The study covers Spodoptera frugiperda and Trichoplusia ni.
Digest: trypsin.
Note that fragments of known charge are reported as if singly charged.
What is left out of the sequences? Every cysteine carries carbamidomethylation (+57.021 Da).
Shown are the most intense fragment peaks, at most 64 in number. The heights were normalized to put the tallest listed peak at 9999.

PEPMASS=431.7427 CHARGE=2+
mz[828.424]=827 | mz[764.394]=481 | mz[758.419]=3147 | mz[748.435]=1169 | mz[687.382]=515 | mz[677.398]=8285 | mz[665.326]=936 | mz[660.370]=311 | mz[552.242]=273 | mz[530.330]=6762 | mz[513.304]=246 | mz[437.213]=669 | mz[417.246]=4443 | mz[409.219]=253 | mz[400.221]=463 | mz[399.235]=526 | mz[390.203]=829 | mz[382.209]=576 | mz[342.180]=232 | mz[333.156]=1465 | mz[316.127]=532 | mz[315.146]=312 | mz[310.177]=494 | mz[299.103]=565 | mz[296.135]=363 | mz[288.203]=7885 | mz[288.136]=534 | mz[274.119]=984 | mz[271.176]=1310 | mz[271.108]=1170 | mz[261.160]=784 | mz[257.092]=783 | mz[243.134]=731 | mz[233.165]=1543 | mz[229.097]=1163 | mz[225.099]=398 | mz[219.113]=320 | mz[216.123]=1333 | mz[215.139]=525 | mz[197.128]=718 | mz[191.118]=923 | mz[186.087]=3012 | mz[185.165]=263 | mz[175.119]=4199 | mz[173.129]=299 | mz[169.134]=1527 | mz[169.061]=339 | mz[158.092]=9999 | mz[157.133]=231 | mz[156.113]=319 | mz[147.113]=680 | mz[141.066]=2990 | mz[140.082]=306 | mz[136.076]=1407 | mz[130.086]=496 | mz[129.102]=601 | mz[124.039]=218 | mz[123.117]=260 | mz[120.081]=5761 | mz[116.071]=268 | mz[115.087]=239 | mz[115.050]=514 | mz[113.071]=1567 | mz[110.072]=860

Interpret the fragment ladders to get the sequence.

The precursor m/z of 431.7427 at charge 2+ translates to a neutral mass of 861.471 Da.

y series, reading in from the C-terminus, initial value water plus a proton (19.018):
y1 175.119: +156.101 = R
y2 288.203: +113.084 = L/I
y3 417.246: +129.043 = E
y4 530.330: +113.084 = L/I
y5 677.398: +147.068 = F
y6 748.435: +71.037 = A
From: last y ion; to: whole peptide (MH+); difference: 114.04 = N

With a proton (1.007) as the starting point, the b ladder from the N-terminus reads:
b2 186.087: +185.080 = perhaps A + N, or G + Q (order unknown)
b3 333.156: +147.069 = F

The peptide in the match is NAFIEIR, at 861.471 Da by calculation. Caveat: nothing in these steps tells L from I.

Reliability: almost certain
What each peak is: 175.119 is y1, 288.203 is y2, 417.246 is y3, 530.330 is y4, 677.398 is y5, 748.435 is y6, 186.087 is b2, 333.156 is b3, 271.176 is y2-17, 399.235 is y3-18, 400.221 is y3-17, 513.304 is y4-17, 660.370 is y5-17, 169.061 is b2-17, 315.146 is b3-18, 316.127 is b3-17, 158.092 is a2, 191.118 is internal AF-28, 215.139 is internal IE-28, 219.113 is internal AF, 233.165 is internal FI-28, 243.134 is internal IE, 261.160 is internal FI, 390.203 is internal FIE, 120.081 is imm F